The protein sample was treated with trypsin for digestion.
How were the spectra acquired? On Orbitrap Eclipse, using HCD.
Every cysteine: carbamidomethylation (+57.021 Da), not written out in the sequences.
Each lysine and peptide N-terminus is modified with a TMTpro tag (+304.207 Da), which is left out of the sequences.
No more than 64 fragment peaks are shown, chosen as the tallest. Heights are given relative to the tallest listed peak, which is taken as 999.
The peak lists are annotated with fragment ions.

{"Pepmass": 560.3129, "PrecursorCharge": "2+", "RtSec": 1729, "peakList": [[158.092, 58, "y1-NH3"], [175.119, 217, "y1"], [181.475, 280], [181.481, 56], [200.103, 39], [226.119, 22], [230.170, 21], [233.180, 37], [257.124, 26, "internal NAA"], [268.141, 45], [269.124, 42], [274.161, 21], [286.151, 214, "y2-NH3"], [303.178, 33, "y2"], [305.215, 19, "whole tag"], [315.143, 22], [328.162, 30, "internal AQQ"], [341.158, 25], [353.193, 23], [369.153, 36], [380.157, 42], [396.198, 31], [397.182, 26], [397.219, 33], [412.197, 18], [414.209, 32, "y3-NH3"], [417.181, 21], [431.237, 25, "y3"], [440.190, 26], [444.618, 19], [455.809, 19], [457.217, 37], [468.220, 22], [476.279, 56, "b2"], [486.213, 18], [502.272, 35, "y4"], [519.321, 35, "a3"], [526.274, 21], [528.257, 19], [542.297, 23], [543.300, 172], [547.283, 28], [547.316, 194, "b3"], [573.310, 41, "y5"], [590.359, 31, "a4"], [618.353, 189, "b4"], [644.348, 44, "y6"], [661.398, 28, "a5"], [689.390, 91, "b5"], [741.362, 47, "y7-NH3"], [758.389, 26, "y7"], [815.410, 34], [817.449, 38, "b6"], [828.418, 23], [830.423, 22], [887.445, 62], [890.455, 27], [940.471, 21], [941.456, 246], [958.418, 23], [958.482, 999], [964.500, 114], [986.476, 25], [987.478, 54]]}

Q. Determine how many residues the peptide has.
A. Its length is 8 residues.

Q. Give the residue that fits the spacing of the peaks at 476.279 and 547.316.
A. They sit 71.037 apart, and that matches alanine (A) (residue mass 71.037).

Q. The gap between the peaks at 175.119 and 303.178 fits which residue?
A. Peak-to-peak difference 128.059; matches glutamine (Q), residue mass 128.059.

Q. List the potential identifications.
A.
- GNAAAQQR 99%

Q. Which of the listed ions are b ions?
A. b2, b3, b4, b5 and b6.

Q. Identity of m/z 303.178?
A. m/z 303.178 corresponds to y2, i.e. the last 2 residues (QR), charge 1+.

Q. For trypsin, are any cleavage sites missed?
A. None present.

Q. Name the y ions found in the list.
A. y1, y2, y3, y4, y5, y6 and y7.